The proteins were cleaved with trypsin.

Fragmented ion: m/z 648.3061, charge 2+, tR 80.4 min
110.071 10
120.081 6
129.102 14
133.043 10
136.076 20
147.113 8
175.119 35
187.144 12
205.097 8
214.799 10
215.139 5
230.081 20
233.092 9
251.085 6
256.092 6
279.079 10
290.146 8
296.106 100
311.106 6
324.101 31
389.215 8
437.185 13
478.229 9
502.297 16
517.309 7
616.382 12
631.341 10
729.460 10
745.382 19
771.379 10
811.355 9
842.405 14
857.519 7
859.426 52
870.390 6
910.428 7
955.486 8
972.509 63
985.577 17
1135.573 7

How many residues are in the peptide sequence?
10 residues.

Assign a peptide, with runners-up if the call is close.
C(cam)YLNNELVDR (high, 99%)

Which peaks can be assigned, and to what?
133.043 a1; 136.076 immonium Y; 175.119 y1; 290.146 y2; 296.106 a2; 324.101 b2; 389.215 y3; 437.185 b3; 502.297 y4; 631.341 y5; 745.382 y6; 842.405 y7-NH3; 859.426 y7; 955.486 y8-NH3; 972.509 y8; 1135.573 y9

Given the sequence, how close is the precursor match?
Using the theoretical m/z of 648.3061, one obtains an error of 0.0 ppm.

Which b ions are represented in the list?
b2 and b3.

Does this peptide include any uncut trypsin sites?
No, none.

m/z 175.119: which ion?
m/z 175.119 corresponds to y1, i.e. the last residue (R), charge 1+.